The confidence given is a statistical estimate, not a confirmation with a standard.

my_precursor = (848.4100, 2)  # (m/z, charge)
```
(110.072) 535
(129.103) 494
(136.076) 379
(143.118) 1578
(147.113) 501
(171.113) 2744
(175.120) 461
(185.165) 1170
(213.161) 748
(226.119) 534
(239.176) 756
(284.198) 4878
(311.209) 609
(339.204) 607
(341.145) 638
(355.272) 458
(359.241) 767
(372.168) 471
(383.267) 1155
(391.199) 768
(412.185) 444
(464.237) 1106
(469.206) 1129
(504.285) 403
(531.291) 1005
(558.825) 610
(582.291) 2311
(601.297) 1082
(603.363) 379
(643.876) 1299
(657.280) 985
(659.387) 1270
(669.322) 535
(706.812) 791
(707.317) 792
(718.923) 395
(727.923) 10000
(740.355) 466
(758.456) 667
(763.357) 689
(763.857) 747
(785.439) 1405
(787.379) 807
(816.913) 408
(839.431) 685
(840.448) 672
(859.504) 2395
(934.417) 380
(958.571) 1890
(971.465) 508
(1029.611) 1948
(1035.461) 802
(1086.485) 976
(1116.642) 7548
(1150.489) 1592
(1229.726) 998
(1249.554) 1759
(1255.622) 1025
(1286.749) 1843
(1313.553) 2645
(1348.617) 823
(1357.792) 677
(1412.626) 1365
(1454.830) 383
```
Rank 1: AVIVYDTM(ox)WHSTEK (firm)
Modified residues: oxidation on M8; Formula: C76H114N18O24S; Monoisotopic mass: 1694.7974 Da; Mass error: +4.7 ppm; Bond coverage: 10 of 13; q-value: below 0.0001; Protein: Rubredoxin-oxygen oxidoreductase (roO, Q726B7); Residues: 255-268
Fragment ions: 110.07 -> immonium H, 129.10 -> y1-H2O, 136.08 -> immonium Y, 143.12 -> a2, 147.11 -> y1, 171.11 -> b2, 284.20 -> b3, 355.27 -> a4, 383.27 -> b4, 464.24 -> y4, 601.30 -> y5, 657.28 -> y10++, 706.81 -> y11++, 707.32 -> y11++ isotope, 763.36 -> y12++, 763.86 -> y12++ isotope, 787.38 -> y6, 934.42 -> y7, 971.47 -> y8-CH4SO, 1035.46 -> y8, 1086.49 -> y9-CH4SO, 1150.49 -> y9, 1249.55 -> y10-CH4SO, 1255.62 -> b11-CH4SO, 1313.55 -> y10, 1348.62 -> y11-CH4SO, 1412.63 -> y11

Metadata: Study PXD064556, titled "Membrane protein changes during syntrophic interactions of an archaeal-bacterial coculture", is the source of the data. Organisms in this study: Nitratidesulfovibrio vulgaris str. Hildenborough and Methanococcus maripaludis S2. The digest was prepared with trypsin. Fragmentation was carried out by HCD, with Orbitrap Exploris 480 as the instrument.